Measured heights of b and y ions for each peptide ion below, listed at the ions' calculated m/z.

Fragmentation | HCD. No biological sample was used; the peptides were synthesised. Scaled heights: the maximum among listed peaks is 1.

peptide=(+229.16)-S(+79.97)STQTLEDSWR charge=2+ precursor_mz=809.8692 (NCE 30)
#1 175.119|0.33 [y1]
#2 361.198|0.09 [y2]
#3 397.169|0.21 [b1]
#4 448.230|1.00 [y3]
#5 563.257|0.25 [y4]
#6 585.248|0.03 [b3]
#7 692.300|0.09 [y5]
#8 713.307|0.04 [b4]
#9 805.384|0.09 [y6]
#10 906.432|0.12 [y7]
#11 1034.490|0.07 [y8]
#12 1056.481|0.06 [b7]
#13 1135.538|0.10 [y9]
#14 1171.508|0.10 [b8]
#15 1222.570|0.18 [y10]

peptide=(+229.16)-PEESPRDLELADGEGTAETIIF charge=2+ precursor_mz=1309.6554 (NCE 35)
#1 166.086|0.02 [y1]
#2 279.170|0.06 [y2]
#3 456.266|0.10 [b2]
#4 585.308|0.15 [b3]
#5 672.340|0.07 [b4]
#6 733.888|0.06 [b11^2]
#7 791.402|1.00 [b12^2]
#8 819.912|0.02 [b13^2]
#9 884.434|0.16 [b14^2]
#10 912.944|0.10 [b15^2]
#11 963.468|0.17 [b16^2]
#12 998.987|0.15 [b17^2]
#13 1040.521|0.16 [b7]
#14 1063.508|0.61 [b18^2]
#15 1114.032|0.64 [b19^2]
#16 1170.574|0.18 [b20^2]
#17 1227.116|0.09 [b21^2]
#18 1282.648|0.06 [b9]
#19 1395.732|0.02 [b10]
#20 1466.769|0.02 [b11]
#21 1581.796|0.13 [b12]
#22 1767.860|0.03 [b14]

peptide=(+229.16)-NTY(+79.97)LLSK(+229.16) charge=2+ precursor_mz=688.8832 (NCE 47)
#1 344.213|1.00 [b1]
#2 376.276|0.73 [y1]
#3 445.261|0.61 [b2]
#4 463.308|0.75 [y2]
#5 576.392|0.33 [y3]
#6 688.290|0.28 [b3]
#7 689.476|0.12 [y4]
#8 801.375|0.18 [b4]
#9 914.459|0.05 [b5]

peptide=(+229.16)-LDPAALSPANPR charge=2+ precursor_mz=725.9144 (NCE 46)
#1 175.119|0.18 [y1]
#2 272.172|0.33 [y2]
#3 343.254|0.32 [b1]
#4 386.215|0.04 [y3]
#5 458.281|1.00 [b2]
#6 554.305|0.17 [y5]
#7 555.334|0.08 [b3]
#8 626.371|0.28 [b4]
#9 641.337|0.08 [y6]
#10 697.408|0.40 [b5]
#11 754.421|0.05 [y7]
#12 810.492|0.10 [b6]
#13 825.458|0.06 [y8]
#14 896.495|0.05 [y9]
#15 897.524|0.09 [b7]
#16 993.548|0.77 [y10]
#17 1108.575|0.02 [y11]